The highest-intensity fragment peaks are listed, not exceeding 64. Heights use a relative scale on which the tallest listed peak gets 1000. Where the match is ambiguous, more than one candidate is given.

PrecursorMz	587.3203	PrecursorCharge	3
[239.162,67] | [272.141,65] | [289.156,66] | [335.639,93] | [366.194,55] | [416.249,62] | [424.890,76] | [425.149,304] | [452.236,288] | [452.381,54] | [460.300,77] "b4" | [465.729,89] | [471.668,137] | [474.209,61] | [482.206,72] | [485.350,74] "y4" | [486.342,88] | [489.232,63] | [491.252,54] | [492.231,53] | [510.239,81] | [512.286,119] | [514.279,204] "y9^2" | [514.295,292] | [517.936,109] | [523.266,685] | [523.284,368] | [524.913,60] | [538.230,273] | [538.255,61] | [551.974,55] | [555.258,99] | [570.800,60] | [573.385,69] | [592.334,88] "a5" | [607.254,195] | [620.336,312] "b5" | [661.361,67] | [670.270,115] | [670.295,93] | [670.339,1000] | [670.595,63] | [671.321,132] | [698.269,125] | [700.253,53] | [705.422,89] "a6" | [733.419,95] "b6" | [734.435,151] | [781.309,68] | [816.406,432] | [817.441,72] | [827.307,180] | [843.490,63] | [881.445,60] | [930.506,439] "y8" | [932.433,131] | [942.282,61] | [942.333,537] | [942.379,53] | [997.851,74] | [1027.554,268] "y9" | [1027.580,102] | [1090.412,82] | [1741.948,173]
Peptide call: KFALC(cam)LPSDENPLKK (90%)
Mods: carbamidomethylation on C5 | Elemental formula: C79H130N20O23S | Monoisotopic mass: 1758.9338 Da | Bond coverage: 5 of 14

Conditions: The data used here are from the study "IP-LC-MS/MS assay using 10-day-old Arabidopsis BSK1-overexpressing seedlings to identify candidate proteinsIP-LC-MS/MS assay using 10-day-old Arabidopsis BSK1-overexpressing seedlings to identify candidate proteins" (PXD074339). Species of origin: Arabidopsis thaliana. The sample: material: seedlings; time: 10 days; extract: anti-GFP immunoprecipitation. For digestion, trypsin was used. Instrument = timsTOF Pro; fragmentation = CID.